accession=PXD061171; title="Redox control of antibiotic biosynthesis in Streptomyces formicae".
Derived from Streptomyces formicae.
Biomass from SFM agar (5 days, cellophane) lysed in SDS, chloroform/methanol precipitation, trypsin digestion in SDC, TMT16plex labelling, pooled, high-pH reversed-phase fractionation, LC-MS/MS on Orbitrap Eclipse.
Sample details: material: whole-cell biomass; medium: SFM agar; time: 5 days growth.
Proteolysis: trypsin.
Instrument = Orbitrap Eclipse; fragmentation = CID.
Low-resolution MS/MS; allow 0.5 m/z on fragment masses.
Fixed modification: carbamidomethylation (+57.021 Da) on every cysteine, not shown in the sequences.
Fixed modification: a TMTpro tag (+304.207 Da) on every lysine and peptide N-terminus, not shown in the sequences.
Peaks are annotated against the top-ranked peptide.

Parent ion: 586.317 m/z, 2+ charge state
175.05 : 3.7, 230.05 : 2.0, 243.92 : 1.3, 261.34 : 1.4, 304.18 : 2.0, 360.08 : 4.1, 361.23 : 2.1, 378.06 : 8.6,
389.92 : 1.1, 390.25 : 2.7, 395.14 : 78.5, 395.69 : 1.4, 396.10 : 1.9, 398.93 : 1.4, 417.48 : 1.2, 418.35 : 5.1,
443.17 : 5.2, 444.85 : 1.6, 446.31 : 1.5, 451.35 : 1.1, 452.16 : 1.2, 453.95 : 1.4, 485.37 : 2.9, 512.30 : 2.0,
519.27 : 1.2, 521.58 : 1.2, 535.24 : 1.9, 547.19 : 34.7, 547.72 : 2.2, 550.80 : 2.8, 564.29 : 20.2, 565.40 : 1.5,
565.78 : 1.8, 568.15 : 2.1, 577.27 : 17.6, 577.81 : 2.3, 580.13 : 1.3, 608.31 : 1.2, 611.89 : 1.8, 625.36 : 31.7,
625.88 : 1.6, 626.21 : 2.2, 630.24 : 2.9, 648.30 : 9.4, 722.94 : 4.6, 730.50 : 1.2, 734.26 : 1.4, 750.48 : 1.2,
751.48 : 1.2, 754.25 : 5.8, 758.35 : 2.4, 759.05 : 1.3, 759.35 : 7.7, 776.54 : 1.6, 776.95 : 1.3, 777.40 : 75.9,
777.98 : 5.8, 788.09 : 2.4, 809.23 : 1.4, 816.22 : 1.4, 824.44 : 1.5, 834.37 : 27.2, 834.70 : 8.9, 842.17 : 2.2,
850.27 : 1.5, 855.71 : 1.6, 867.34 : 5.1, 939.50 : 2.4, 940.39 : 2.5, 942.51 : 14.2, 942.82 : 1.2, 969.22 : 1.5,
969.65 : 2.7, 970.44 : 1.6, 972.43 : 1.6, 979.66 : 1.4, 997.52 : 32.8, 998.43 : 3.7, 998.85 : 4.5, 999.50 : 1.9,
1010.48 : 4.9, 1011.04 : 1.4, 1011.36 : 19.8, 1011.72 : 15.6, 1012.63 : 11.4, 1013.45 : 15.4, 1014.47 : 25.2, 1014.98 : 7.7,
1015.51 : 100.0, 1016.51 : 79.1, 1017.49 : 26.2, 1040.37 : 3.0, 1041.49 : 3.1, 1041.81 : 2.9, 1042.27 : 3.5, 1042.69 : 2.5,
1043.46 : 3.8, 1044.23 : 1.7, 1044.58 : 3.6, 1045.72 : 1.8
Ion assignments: y1 (175.05) | y3-NH3 or y6++ (378.06) | a1 (390.25) | y3 (395.14) | b1 (418.35) | b2 (547.19) | precursor-H2O++ (577.27) | y5 (625.36) | b3-H2O (630.24) | b3 (648.30) | y6 (754.25) | b4-H2O (759.35) | b4 (777.40) | b5 (834.37) | b6 (997.52) | b6 M+1 (998.43)
Putative peptide: LETEGYR
How sure: very high
PTMs: only the fixed ones | Molecular formula: C45[13C]7H83N11[15N]2O17 | Share of listed intensity explained: 41% | Bond coverage: 6 of 6 | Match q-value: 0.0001 | Precursor neutral mass: 1170.619 Da